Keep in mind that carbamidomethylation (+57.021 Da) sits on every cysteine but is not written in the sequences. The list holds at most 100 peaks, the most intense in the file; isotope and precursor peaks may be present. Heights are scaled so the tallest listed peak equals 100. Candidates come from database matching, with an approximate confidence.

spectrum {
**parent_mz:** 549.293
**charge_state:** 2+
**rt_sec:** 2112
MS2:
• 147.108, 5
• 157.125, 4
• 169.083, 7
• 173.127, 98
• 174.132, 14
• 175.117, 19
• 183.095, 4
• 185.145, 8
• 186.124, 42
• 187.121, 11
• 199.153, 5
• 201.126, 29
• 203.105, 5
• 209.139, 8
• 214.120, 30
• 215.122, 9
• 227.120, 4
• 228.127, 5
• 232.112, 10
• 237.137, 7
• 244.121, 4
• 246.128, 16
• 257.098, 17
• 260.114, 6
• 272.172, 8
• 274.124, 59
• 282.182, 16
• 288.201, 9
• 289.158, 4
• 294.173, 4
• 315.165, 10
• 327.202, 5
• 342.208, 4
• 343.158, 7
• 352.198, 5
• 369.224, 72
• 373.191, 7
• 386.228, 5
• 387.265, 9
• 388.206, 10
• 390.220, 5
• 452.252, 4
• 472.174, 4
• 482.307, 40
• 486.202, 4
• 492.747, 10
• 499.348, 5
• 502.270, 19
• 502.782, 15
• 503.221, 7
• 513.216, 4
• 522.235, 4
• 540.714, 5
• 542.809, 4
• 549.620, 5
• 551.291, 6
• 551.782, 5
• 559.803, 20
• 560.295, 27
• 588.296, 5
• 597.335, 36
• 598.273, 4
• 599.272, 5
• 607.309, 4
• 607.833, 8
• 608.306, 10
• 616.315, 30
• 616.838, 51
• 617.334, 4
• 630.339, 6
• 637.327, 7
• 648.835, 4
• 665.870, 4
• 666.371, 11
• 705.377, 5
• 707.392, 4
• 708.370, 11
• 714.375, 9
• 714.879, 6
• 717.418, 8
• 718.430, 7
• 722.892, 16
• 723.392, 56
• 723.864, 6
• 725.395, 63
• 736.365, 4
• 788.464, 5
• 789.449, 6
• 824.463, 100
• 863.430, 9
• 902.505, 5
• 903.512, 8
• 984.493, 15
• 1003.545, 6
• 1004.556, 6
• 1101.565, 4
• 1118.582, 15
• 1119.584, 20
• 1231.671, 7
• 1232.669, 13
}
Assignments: 175.117 y1 +R | 272.172 y2 +P | 369.224 y3 +P | 482.307 y4 +L | 597.335 y5 +D | 725.395 y6 +Q | 824.463 y7 +V | 984.493 y8 +C | 492.747 y8^2+ | 274.124 b2 +LC | 373.191 b3 +V | 352.198 y3-NH3 | 708.370 y6-NH3 | 246.128 a2
Rank 1: LCVQDLPPR (prob. 99%)
Chemical formula: C47H80N14O14S | Calculated mass: 1096.5699 Da | Intensity explained: 33% | Bonds covered: 8 of 8 | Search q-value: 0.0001 | From protein: HTH La-type RNA-binding domain-containing protein (TGME49_268950, S8G965) | Protein's organism: Toxoplasma gondii | Stretches of unproven order: none

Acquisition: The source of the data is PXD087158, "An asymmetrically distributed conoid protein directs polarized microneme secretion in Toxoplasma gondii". The sample material stems from Toxoplasma gondii ME49. Recorded for this sample: extract: streptavidin enrichment of biotinylated proteins, in-gel tryptic digest. Proteins were cut into peptides with trypsin.